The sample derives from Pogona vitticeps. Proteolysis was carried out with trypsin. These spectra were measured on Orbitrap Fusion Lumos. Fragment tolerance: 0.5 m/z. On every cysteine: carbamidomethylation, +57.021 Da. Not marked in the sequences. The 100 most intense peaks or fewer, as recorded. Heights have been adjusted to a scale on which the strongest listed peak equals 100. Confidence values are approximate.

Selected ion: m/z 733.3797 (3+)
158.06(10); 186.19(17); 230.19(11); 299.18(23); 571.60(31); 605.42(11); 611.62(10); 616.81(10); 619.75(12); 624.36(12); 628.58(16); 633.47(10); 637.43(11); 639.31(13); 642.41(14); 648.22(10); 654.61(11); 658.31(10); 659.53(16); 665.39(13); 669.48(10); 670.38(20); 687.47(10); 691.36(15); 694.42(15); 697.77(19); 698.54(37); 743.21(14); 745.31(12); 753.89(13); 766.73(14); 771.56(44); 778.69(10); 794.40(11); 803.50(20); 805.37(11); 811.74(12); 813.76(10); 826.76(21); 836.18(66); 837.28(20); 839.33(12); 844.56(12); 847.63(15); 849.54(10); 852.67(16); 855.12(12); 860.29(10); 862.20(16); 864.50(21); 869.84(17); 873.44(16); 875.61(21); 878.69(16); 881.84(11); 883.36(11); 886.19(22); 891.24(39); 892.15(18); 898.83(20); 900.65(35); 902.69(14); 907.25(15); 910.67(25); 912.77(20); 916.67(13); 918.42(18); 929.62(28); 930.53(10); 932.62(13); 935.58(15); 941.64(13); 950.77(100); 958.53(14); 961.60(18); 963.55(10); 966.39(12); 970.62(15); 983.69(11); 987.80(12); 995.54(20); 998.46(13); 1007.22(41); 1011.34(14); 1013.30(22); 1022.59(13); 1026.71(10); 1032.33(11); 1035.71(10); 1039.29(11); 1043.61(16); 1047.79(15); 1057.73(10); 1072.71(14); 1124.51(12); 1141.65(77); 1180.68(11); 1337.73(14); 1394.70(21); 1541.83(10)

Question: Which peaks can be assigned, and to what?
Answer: 929.62 is y7; 1141.65 is y9 +PD; 571.60 is y9++; 1337.73 is y11 +PV; 669.48 is y11++; 1394.70 is y12 +G; 1541.83 is y13 +F; 771.56 is y13++; 836.18 is y14++ +E; 950.77 is y16++ +TQ; 1007.22 is y17++ +L; 186.19 is b2 +NA; 299.18 is b3 +L; 958.53 is b9; 1057.73 is b10 +V; 1026.71 is b18++; 891.24 is y15-H2O++; 639.31 is b6-H2O; 158.06 is a2; 930.53 is y7 iso1

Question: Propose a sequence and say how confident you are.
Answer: NALTQEFGPVPDTARYYKK
Chance of being right: 99%

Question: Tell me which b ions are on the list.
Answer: b2, b3, b9, b10 and b18.